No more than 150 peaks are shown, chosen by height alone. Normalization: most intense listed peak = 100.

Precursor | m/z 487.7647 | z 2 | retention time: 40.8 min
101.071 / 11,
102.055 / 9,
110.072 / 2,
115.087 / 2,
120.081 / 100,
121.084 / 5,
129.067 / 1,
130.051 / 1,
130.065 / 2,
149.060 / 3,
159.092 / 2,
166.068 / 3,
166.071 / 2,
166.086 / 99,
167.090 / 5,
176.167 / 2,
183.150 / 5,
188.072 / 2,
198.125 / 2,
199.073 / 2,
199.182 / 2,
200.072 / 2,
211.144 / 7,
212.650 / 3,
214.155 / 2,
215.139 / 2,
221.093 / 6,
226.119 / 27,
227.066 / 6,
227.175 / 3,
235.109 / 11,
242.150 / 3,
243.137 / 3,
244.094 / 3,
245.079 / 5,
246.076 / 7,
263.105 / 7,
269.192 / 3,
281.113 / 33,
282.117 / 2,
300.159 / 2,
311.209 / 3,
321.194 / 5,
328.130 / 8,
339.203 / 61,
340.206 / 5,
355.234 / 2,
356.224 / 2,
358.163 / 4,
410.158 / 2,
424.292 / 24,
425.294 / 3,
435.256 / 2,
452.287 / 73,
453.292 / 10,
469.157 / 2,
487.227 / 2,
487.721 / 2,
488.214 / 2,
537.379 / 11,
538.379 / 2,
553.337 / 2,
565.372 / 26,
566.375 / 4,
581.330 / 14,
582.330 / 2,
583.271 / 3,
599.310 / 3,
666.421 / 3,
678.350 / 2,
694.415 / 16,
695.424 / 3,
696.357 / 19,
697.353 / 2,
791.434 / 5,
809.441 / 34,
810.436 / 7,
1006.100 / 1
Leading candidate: IPQIIEDF - secure, 99%
Mods: none
Error: +2.9 ppm
Explained intensity: 87%
Bonds covered: 6 of 7
Observed mass: 973.515 Da
Specificity: one end was not made by the enzyme
Annotation: 120.08 = imm(F), 166.09 = y1, 452.29 = b4, 339.20 = b3, 809.44 = b7, 281.11 = y2, 226.12 = internal PQ, 565.37 = b5, 424.29 = a4, 696.36 = internal PQIIED, 694.42 = b6, 581.33 = internal PQIIE, 537.38 = a5, 101.07 = imm(Q), 453.29 = b4 13C, 102.06 = imm(E), 263.11 = y2-H2O, 211.14 = b2, 227.07 = internal ED-H2O, 183.15 = a2, 340.21 = b3 13C, 121.08 = imm(F) 13C, 245.08 = internal ED, 167.09 = y1 13C, 791.43 = b7-H2O, 321.19 = b3-H2O, 566.38 = b5 13C, 358.16 = internal IED, 666.42 = a6, 242.15 = internal QI, 311.21 = a3, 695.42 = b6 13C, 243.14 = internal IE, 227.18 = internal II, 425.29 = a4 13C, 198.13 = internal PQ-CO, 538.38 = a5 13C, 355.23 = internal QII, 215.14 = internal IE-CO, 214.16 = internal QI-CO, 582.33 = internal PQIIE 13C, 435.26 = b4-NH3, 282.12 = y2 13C, 410.16 = y3, 199.18 = internal II-CO

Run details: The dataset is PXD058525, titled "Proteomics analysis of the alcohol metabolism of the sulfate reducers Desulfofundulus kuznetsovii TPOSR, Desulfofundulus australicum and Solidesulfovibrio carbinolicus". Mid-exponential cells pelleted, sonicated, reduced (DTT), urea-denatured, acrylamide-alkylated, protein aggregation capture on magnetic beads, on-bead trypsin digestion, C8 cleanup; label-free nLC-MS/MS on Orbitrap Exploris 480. The sample: organism: Desulfofundulus kuznetsovii; strain: TPOSR; material: cells; genotype: wild type; treatment: electron donor: lactate (control); dose: 20 mM; time: mid-exponential phase; setting: 55 °C. Protease used: trypsin. Fragmentation was carried out by HCD, with Orbitrap Exploris 480 as the instrument.